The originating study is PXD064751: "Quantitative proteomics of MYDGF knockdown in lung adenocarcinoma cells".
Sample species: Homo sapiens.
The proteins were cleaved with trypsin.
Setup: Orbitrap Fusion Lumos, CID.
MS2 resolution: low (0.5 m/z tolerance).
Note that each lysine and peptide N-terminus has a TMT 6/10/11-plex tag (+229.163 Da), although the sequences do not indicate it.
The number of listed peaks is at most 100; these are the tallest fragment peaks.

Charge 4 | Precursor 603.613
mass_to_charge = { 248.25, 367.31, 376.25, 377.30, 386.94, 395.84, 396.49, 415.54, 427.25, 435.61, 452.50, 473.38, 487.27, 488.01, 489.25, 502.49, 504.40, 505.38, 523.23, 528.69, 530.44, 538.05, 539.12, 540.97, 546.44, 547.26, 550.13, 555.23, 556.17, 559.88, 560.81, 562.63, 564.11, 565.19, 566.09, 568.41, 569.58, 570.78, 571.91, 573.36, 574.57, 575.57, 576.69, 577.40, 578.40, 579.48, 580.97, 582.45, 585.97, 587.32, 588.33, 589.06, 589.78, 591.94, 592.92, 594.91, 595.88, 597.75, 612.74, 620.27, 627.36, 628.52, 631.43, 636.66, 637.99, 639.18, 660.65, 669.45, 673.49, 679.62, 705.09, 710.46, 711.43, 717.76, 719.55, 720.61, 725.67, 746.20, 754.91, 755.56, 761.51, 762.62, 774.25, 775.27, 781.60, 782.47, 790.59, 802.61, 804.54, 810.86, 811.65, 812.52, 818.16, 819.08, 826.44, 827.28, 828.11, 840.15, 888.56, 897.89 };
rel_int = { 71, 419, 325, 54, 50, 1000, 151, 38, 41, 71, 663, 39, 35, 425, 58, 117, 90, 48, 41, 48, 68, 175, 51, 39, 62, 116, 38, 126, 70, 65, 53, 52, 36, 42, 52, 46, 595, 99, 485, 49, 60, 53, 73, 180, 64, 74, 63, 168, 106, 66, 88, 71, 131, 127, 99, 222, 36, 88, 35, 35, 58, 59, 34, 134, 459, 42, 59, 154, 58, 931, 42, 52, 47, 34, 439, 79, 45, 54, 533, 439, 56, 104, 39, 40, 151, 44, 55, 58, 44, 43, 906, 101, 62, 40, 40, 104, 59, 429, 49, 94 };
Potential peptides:
1. YAIPTIDAEAYAIGKK (0.99)
Formula: C104[13C]12H186N21[15N]3O30
Theoretical neutral mass: 2410.4080 Da
Matched intensity: 49%
Organism: Homo sapiens
Order not fixed by the main ion series: Y1-I3, P4-I6, D7-A8, E9-A10
Ions assigned: y1 (376.25) | y2++ (367.31) | y3 (790.59) | y3++ (395.84) | y4++ (452.50) | y5++ (488.01) | y6++ (569.58) | y8++ (669.45) | y10++ (762.62) | b3 (577.40) | b6 (888.56) | b8++ (538.05) | b10++ (637.99) | b11++ (719.55) | b12++ (754.91) | b13++ (811.65) | b14++ (840.15) | y1 isotope (377.30) | b3 isotope (578.40)